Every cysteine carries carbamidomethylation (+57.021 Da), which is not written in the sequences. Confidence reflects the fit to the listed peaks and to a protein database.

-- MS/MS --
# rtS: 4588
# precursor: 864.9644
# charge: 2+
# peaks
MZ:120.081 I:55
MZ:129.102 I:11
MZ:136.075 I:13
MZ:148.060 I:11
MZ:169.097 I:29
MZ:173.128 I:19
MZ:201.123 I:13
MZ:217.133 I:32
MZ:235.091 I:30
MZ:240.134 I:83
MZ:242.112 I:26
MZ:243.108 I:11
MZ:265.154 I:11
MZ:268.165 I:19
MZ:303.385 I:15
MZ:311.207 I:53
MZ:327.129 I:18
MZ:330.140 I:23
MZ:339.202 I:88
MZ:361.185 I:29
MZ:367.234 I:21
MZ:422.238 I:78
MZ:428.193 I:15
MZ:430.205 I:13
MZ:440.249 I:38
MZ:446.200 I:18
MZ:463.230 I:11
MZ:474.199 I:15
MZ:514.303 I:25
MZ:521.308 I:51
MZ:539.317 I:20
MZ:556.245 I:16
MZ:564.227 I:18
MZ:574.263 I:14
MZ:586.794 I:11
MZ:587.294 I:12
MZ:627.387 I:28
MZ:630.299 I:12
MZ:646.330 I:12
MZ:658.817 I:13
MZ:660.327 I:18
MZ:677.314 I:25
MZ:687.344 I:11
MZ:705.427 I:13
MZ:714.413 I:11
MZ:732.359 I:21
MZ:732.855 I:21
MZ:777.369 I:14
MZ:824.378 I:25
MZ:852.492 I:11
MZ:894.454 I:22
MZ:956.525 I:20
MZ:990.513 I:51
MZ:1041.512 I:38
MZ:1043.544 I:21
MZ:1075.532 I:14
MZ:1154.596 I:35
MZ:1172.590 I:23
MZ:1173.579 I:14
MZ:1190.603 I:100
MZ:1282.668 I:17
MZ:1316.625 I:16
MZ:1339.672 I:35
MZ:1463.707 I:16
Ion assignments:
120.081  imm F
148.060  y1
173.128  a2
201.123  b2
235.091  y2
240.134  internal PAA
243.108  internal GGQ
268.165  internal VPA
330.140  internal SGGQ
339.202  internal VPAA
367.234  internal VPGI
422.238  b5-H2O
440.249  b5
514.303  internal PGIVF
521.308  b6-H2O
539.317  b6
564.227  y6
627.387  internal PGIVFL
677.314  y7
824.378  y8
1075.532  y11-H2O
1172.590  y12-H2O
1173.579  y12-NH3
1190.603  y12
What it could be:
- TVPAAVPGIVFLSGGQSE [90%]
Modified residues: none | Chemical formula: C78H125N19O25 | Monoisotopic mass: 1727.9094 Da | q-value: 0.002 | Protein match: Fructose-bisphosphate aldolase (AWC38_SpisGene17510, A0A2B4RNP2) | Residues: 266-283 | Organism: Stylophora pistillata | Precursor neutral mass: 1727.914 Da | Residues whose order the peaks leave open: T1-V2, P3-A5, P7-V10, S13-Q16

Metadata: The sample was digested using trypsin. Fragmentation was done with HCD.